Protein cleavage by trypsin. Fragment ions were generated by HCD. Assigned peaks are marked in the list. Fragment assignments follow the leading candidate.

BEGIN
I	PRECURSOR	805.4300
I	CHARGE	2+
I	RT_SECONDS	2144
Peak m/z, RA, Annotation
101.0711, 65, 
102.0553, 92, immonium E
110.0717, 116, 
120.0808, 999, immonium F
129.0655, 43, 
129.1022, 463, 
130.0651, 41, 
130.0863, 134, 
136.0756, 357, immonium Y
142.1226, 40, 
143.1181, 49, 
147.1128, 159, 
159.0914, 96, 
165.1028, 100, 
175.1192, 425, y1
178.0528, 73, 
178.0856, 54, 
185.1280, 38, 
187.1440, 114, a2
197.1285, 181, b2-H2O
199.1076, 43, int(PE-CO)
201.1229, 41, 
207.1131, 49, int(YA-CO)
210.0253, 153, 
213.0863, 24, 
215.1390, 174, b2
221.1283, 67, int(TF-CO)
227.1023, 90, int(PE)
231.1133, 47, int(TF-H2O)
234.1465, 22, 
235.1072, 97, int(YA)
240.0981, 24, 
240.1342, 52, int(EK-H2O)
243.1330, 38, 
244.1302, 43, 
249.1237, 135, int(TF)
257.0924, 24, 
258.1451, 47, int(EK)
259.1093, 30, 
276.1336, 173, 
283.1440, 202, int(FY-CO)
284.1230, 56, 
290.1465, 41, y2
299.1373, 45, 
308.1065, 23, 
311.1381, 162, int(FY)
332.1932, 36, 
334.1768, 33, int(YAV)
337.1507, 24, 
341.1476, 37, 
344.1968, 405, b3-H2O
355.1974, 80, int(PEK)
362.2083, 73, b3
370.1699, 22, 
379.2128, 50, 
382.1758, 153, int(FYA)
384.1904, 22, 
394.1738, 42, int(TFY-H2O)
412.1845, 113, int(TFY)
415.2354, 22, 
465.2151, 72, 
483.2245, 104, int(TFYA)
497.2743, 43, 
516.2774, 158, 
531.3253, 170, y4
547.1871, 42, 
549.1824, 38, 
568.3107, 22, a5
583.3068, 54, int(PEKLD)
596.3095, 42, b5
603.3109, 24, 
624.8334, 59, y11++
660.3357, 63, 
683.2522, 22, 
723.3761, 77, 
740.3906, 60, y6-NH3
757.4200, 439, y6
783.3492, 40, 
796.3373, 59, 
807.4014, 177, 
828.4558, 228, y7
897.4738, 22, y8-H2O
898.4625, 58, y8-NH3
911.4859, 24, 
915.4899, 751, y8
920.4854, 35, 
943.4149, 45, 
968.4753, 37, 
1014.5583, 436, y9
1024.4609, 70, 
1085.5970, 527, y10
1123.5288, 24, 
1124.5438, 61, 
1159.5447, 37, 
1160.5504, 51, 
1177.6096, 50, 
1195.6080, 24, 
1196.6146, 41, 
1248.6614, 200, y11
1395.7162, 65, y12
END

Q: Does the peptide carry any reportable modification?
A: The answer is no.

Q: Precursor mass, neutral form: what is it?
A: Take the m/z, subtract 1.00728, multiply what remains by 2, and you get 1608.845 Da.

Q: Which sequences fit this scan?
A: LTFYAVSAPEKLDR, probability 0.99

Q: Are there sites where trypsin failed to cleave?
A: The sequence shows 1: after K11.

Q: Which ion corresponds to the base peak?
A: The peak at m/z 120.0808 comes from immonium F, that is, the immonium ion of phenylalanine.